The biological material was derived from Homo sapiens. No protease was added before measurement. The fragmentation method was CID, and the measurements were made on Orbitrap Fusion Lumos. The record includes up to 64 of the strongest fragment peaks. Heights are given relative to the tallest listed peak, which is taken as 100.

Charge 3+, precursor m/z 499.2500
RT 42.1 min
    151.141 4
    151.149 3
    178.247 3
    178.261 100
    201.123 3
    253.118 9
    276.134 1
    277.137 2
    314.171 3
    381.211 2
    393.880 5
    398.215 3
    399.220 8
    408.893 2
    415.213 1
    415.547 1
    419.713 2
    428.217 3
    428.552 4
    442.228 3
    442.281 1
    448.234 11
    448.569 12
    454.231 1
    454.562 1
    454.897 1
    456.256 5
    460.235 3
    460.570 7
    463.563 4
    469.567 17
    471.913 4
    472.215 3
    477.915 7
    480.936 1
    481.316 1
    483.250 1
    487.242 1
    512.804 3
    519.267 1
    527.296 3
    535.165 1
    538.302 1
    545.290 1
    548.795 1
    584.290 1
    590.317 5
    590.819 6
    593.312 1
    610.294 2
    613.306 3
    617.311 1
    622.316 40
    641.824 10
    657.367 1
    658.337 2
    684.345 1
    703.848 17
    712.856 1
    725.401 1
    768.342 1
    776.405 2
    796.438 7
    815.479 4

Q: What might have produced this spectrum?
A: ARLDHKFDLM(ox)YA
Match probability: 0.99
Next best: none

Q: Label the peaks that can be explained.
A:
y2 253.118
b4 456.256
precursor-CH4SO+++ 477.915
b8-H2O++ 483.250
b9++ 548.795
b5 593.312
b10-H2O++ 613.306
b10++ 622.316
b11++ 703.848
y11++ 712.856